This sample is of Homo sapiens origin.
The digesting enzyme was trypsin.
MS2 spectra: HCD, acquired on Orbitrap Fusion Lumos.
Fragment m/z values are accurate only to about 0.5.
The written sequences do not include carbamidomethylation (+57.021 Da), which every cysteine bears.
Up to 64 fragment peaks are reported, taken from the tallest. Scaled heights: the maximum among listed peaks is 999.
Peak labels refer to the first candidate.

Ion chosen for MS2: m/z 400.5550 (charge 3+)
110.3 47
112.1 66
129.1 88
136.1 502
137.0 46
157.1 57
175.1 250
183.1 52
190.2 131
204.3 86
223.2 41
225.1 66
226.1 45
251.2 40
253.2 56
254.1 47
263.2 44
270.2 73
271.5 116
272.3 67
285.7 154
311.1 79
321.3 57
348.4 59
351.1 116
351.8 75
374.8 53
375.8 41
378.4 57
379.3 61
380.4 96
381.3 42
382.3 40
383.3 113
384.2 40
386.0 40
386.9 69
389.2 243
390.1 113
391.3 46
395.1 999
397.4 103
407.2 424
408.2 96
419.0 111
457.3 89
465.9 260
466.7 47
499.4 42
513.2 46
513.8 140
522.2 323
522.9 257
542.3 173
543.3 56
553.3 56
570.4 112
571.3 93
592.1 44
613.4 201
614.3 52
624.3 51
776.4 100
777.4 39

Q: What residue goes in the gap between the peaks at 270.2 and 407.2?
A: A difference of 137.0 is observed; it matches histidine (H), residue mass 137.1.

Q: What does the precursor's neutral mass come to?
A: With 1.00728 as the proton mass, (m/z − 1.00728) × 3 = 1198.643 Da.

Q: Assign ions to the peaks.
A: a1 (129.1); Imm-Y (136.1); y1 (175.1); b3²⁺ (204.3); b2-NH3 (253.2); b2 (270.2); b4²⁺ (285.7); b5²⁺ (321.3); b6²⁺ (378.4); a3 (379.3); b3-H2O (389.2); y6²⁺ (397.4); b3 (407.2); b3 M+1 (408.2); y7²⁺ (465.9); y8²⁺ (522.2); y4-NH3 or a4 (542.3); b4 (570.4); y5-NH3 or a5 (613.4); y6-NH3 (776.4); y6-NH3 M+1 (777.4)

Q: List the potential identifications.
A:
  RLHYANNRR, secure, 99%

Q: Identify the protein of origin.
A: Autotaxin (ENPP2, Q13822), residues 432 to 440.

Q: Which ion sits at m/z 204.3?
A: m/z 204.3 is assigned as b3²⁺, that is, the first 3 residues (RLH), charge 2+.

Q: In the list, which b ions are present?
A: b2, b3, b4, b5 and b6.

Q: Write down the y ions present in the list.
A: y1, y6, y7 and y8.